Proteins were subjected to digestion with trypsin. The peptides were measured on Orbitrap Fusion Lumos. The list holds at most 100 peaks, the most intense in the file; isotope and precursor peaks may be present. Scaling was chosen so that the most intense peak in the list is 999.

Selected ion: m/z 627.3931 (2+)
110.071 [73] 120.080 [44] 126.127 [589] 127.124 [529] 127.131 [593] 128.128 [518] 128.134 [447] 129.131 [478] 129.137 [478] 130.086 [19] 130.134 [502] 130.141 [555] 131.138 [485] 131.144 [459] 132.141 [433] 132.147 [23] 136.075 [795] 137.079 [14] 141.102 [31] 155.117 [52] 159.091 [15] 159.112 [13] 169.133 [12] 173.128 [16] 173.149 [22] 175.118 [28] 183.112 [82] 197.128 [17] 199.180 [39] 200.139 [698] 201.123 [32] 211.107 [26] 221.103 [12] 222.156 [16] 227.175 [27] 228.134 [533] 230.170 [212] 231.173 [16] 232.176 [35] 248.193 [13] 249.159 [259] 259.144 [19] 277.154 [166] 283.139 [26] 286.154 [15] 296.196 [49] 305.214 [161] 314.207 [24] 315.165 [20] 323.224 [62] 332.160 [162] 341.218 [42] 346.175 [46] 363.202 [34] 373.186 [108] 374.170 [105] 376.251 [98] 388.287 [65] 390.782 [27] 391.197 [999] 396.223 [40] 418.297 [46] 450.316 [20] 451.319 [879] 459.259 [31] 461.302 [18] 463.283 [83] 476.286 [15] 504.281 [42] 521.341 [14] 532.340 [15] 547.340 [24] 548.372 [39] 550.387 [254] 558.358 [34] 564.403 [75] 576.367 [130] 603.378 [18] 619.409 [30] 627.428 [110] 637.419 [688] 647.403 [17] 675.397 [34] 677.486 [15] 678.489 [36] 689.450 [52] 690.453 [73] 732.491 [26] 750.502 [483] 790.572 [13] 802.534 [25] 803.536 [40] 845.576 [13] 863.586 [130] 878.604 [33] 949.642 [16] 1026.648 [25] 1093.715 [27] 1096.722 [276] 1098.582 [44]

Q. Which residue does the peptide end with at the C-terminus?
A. Lysine, K.

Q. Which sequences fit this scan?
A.
1. NLYIISVK(tmtpro) [99%]

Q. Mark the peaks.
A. [(451.319, "y1"), (550.387, "y2"), (637.419, "y3"), (750.502, "y4"), (863.586, "y5"), (1026.648, "y6"), (228.134, "b2"), (391.197, "b3"), (504.281, "b4"), (619.409, "y3-H2O"), (732.491, "y4-H2O"), (845.576, "y5-H2O"), (211.107, "b2-NH3"), (373.186, "b3-H2O"), (374.170, "b3-NH3"), (200.139, "a2"), (363.202, "a3"), (476.286, "a4"), (173.128, "internal IS-CO"), (183.112, "internal IS-H2O"), (199.180, "internal II-CO"), (201.123, "internal IS"), (227.175, "internal II"), (249.159, "internal LY-CO"), (277.154, "internal LY"), (296.196, "internal IIS-H2O"), (314.207, "internal IIS"), (136.075, "imm. Y"), (305.214, "whole tag"), (126.127, "tag reporter"), (127.124, "tag reporter"), (127.131, "tag reporter"), (128.128, "tag reporter"), (128.134, "tag reporter"), (129.131, "tag reporter"), (129.137, "tag reporter"), (130.134, "tag reporter"), (130.141, "tag reporter"), (131.138, "tag reporter"), (131.144, "tag reporter"), (132.141, "tag reporter"), (132.147, "tag reporter"), (137.079, "imm. Y 13C")]

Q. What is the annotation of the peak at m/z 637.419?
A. m/z 637.419: y3, the last 3 residues (SVK), charge 1+.

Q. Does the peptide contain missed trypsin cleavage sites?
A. Missed sites: 0.

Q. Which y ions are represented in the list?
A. y1, y2, y3, y4, y5 and y6.

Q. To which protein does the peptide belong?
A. Large ribosomal subunit protein uL14 (Rpl23, P62830), residues 36 to 43.